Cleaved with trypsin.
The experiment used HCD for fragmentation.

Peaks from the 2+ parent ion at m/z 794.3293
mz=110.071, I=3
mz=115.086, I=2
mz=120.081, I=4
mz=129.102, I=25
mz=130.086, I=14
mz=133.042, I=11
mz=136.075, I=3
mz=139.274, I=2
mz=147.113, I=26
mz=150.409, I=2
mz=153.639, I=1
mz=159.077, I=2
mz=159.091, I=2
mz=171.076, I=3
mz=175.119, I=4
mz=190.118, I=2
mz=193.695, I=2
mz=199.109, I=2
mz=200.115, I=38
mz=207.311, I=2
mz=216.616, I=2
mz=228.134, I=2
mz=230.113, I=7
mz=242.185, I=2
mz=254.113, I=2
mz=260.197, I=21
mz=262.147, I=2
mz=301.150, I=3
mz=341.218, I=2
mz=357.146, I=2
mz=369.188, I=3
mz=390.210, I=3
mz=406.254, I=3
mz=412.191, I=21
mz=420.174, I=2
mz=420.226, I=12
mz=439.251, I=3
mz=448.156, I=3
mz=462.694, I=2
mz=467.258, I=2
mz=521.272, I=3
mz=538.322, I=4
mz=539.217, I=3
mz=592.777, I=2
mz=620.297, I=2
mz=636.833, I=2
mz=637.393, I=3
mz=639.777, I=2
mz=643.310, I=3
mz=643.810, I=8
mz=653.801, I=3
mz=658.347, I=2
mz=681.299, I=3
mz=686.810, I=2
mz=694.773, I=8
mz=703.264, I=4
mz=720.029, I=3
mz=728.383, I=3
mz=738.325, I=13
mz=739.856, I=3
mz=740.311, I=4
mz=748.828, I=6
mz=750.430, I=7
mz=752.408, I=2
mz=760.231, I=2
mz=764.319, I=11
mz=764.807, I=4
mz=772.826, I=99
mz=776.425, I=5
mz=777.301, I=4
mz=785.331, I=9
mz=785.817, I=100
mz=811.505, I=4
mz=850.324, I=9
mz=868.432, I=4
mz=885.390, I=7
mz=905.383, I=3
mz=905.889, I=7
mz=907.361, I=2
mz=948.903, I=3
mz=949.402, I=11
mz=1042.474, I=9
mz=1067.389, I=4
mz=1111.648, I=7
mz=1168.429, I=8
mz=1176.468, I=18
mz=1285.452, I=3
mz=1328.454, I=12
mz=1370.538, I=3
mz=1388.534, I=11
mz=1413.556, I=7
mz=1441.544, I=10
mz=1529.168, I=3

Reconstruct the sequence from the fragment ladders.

The precursor ion (m/z 794.3293, charge 2+) has a neutral mass of 1586.644 Da.

y ladder, read from the C-terminal end, beginning with water plus a proton (19.018):
y1 147.113: +128.095 = K
y2 260.197: +113.084 = L/I
y3 420.226: +160.029 = C(+57.02)
y4 521.272: +101.046 = T
y5 681.299: +160.027 = C(+57.02)
y6 738.325: +57.026 = G
y7 885.390: +147.065 = F
y9 1176.468: +291.078 = a gap that could be C(+57.02) + M
y11 1388.534: +212.066 = a gap that could be D + P
The whole peptide (MH+) lies 199.12 above the last y ion, matching a gap that could be A + K

The b series is read from the N-terminus and starts from a proton (1.007):
b? 200.115: +199.108 = a gap that could be A + Q
b? 412.191: +212.076 = a gap that could be D + P
b? 703.264: +291.073 = a gap that could be C(+57.02) + M
b? 850.324: +147.060 = F
b? 907.361: +57.037 = G
b? 1067.389: +160.028 = C(+57.02)
b? 1168.429: +101.040 = T
b? 1328.454: +160.025 = C(+57.02)
b? 1441.544: +113.090 = L/I
Subtract the last b ion from the whole peptide (MH+, less water): 128.10 = K

These steps get as far as [gap 199.108][gap 212.076][gap 291.073]FGC(cam)TC(cam)LK, leaving the gaps open. Read L as L or I.

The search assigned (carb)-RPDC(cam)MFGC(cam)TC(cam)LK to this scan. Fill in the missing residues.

199.108: (carb)-R, 199.107 by calculation
212.076: PD, 212.080 by calculation
291.073: C(cam)M, 291.071 by calculation
Its calculated mass is 1586.646 Da, and the precursor gives 1586.644.

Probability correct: 0.99
Labelled peaks: {"immonium F": 120.081, "y(1)-H2O": 129.102, "y(1)-NH3": 130.086, "immonium C(cam)": 133.042, "y(1)": 147.113, "b(1)": 200.115, "y(2)-H2O": 242.185, "y(2)": 260.197, "b(3)": 412.191, "y(3)": 420.226, "y(4)": 521.272, "y(5)": 681.299, "y(11)^2+": 694.773, "b(5)": 703.264, "y(6)": 738.325, "p-H2O^2+": 785.331, "p-NH3^2+": 785.817, "b(6)": 850.324, "y(7)": 885.390, "b(7)": 907.361, "b(8)": 1067.389, "b(9)": 1168.429, "y(9)": 1176.468, "b(10)": 1328.454, "y(11)-H2O": 1370.538, "y(11)": 1388.534, "a(11)": 1413.556, "b(11)": 1441.544}